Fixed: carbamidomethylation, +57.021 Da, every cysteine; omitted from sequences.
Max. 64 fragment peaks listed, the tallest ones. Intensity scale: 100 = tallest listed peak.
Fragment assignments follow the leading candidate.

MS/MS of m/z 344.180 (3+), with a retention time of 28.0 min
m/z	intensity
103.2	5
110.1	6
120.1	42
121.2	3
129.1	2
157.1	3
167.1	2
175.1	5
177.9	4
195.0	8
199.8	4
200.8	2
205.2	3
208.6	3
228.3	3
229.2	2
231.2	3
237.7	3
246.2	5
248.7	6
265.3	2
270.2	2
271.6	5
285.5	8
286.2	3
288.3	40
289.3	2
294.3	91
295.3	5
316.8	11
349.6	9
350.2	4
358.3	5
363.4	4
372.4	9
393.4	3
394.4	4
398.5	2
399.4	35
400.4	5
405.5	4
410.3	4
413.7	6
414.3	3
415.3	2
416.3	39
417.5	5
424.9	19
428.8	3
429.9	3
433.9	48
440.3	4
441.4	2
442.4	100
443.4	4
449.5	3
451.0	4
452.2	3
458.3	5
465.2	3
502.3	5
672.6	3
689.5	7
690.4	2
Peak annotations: y2 at 288.3, y3 at 416.3, y5 at 689.5, y7^2+ at 442.4, b2 at 205.2, b4 at 502.3, b6^2+ at 372.4, immonium H at 110.1, immonium F at 120.1, y3 13C at 417.5, y5 13C at 690.4
Sequence: FGHCIQLR
Estimated confidence: 0.99
Modifications: only the fixed ones; Formula: C45H71N15O11S; Calculated mass: 1029.5178 Da; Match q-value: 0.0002; Neutral mass: 1029.518 Da

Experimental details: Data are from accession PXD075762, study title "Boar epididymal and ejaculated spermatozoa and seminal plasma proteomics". Organism(s): Sus scrofa domesticus. Digested with trypsin. Mass spectrometer: LTQ Orbitrap Velos. Fragmentation method: CID. Fragment tolerance: 0.5 m/z.